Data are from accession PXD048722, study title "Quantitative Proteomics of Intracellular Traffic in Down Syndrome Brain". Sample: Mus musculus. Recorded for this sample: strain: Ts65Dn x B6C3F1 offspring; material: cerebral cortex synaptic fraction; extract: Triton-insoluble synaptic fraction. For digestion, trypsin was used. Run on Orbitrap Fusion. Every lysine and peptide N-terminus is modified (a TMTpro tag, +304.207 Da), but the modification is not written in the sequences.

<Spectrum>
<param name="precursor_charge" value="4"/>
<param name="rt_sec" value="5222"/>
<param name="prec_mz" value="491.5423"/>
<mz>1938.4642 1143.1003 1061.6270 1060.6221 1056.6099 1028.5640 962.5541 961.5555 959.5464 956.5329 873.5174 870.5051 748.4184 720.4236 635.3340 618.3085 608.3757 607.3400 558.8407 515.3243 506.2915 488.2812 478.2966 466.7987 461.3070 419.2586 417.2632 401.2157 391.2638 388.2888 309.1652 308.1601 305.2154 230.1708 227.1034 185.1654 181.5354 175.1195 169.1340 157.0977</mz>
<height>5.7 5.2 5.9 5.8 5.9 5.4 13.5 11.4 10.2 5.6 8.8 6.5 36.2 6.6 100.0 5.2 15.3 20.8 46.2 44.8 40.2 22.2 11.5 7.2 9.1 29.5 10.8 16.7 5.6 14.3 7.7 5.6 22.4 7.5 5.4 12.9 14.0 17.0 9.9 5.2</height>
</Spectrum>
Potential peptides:
#1 NSELVSPVKPER (prob. 99%)
PTMs: only the fixed ones | Monoisotopic mass: 1962.1395 Da | Mass error: +0.3 ppm | Cleavages seen: 10 of 11 | Organism: Mus musculus | Residues the ladder does not order: P10-E11
Assignments: y1 (175.1195), int PE (227.1034), intact tag (305.2154), a1 (391.2638), y3 (401.2157), y4++ (417.2632), b1 (419.2586), y5++ (466.7987), a2 (478.2966), b2-H2O (488.2812), b2 (506.2915), y6++ (515.3243), y7++ (558.8407), a3 (607.3400), y8++ (608.3757), b3-NH3 (618.3085), b3 (635.3340), a4 (720.4236), b4 (748.4184)